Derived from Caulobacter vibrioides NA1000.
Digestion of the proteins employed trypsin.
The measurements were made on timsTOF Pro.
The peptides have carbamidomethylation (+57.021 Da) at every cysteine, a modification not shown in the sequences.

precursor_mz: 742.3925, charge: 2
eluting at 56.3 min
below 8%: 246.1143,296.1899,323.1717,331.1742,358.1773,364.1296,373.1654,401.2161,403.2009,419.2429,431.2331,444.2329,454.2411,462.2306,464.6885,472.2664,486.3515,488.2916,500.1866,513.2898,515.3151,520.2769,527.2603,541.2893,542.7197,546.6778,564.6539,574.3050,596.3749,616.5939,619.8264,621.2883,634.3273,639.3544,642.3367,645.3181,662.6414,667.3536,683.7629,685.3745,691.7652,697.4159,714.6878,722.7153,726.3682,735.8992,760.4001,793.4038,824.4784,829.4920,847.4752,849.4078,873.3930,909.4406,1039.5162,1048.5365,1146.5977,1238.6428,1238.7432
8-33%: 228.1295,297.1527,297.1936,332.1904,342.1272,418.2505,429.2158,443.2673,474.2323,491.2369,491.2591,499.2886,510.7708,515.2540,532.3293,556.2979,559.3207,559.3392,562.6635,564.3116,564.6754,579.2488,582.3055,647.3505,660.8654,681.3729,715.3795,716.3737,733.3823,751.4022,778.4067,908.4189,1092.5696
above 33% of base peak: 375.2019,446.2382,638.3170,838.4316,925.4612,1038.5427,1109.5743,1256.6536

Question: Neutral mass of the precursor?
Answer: In daltons, 1482.770, from (m/z − 1.00728) × 2.

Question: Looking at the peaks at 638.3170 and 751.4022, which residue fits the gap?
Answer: Observed 113.0852, residue mass 113.0841, matched to leucine or isoleucine (L/I).

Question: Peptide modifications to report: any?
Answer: No modification to report.

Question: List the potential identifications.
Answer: NLFALSSLFTNKE
Est. probability: 99%

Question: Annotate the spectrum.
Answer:
| m/z | ion |
|---|---|
| 358.1773 | b3-17 |
| 373.1654 | y3-17 |
| 375.2019 | b3 |
| 429.2158 | b4-17 |
| 446.2382 | b4 |
| 491.2369 | y4 |
| 491.2591 | int. FTNK |
| 510.7708 | y9-18(2+) |
| 559.3207 | b5 |
| 619.8264 | y11-18(2+) |
| 621.2883 | y5-17 |
| 638.3170 | y5 |
| 685.3745 | y12(2+) |
| 715.3795 | b7-18 |
| 716.3737 | b7-17 |
| 733.3823 | b7 |
| 751.4022 | y6 |
| 838.4316 | y7 |
| 908.4189 | y8-17 |
| 925.4612 | y8 |
| 1038.5427 | y9 |
| 1092.5696 | y10-17 |
| 1109.5743 | y10 |
| 1238.6428 | y11-18 |
| 1256.6536 | y11 |

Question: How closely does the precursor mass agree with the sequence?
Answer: The theoretical m/z is 742.3932, which gives an error of -0.9 ppm.